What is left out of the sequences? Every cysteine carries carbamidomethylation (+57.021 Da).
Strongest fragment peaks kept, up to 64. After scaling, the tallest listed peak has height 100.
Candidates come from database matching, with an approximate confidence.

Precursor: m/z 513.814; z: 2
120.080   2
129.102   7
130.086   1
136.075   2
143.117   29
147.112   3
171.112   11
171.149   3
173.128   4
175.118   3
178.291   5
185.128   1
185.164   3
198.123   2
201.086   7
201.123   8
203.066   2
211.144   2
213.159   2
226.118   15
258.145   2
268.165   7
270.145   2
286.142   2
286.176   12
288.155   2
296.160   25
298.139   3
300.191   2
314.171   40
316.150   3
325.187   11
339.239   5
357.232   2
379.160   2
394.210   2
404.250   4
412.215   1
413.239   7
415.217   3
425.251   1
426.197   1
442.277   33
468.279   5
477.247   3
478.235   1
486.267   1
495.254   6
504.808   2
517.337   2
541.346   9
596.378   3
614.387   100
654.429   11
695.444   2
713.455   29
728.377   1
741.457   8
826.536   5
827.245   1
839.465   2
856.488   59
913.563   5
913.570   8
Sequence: [Acetyl]-ASLVPLKEK
Confidence in the match: 0.99
Calculated mass: 1025.6121 Da
Matched intensity: 53%
Cleavages seen: 7 of 8
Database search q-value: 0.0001
Source protein: ATP synthase F(0) complex subunit f, mitochondrial (Atp5mf, P56135)
Species: Mus musculus
Residues the ladder does not order: K7-E8
Peak identities:
120.080   2 "?"
129.102   7 "y1-H2O"
130.086   1 "y1-NH3"
136.075   2 "?"
143.117   29 "?"
147.112   3 "y1"
171.112   11 "?"
171.149   3 "?"
173.128   4 "internal SL-CO"
175.118   3 "?"
178.291   5 "?"
185.128   1 "?"
185.164   3 "internal LV-CO"
198.123   2 "?"
201.086   7 "b2"
201.123   8 "internal SL"
203.066   2 "?"
211.144   2 "internal PL"
213.159   2 "internal LV"
226.118   15 "?"
258.145   2 "y2-H2O"
268.165   7 "?"
270.145   2 "?"
286.142   2 "?"
286.176   12 "a3"
288.155   2 "?"
296.160   25 "b3-H2O"
298.139   3 "?"
300.191   2 "internal SLV"
314.171   40 "b3"
316.150   3 "?"
325.187   11 "?"
339.239   5 "internal PLK"
357.232   2 "y6^2+"
379.160   2 "?"
394.210   2 "?"
404.250   4 "y3"
412.215   1 "?"
413.239   7 "b4"
415.217   3 "?"
425.251   1 "?"
426.197   1 "?"
442.277   33 "?"
468.279   5 "internal PLKE"
477.247   3 "?"
478.235   1 "?"
486.267   1 "?"
495.254   6 "?"
504.808   2 "precursor-H2O^2+"
517.337   2 "y4"
541.346   9 "?"
596.378   3 "y5-H2O"
614.387   100 "y5"
654.429   11 "?"
695.444   2 "y6-H2O"
713.455   29 "y6"
728.377   1 "?"
741.457   8 "?"
826.536   5 "y7"
827.245   1 "?"
839.465   2 "?"
856.488   59 "?"
913.563   5 "?"
913.570   8 "y8"

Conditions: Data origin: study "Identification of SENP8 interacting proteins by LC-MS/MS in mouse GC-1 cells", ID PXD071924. The sample material stems from Mus musculus. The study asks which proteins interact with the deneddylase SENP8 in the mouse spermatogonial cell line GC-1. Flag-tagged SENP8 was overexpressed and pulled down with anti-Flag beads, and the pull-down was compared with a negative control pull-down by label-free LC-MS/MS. Experimental condition: strain: GC-1 spermatogonial cell line; material: cell lysate; extract: anti-Flag immunoprecipitation, in-gel digest. Proteins were digested with trypsin. Instrument for these spectra: Orbitrap Fusion Lumos. Peaks come from MaxQuant's processed lists, in which most multiply charged fragments are given as 1+.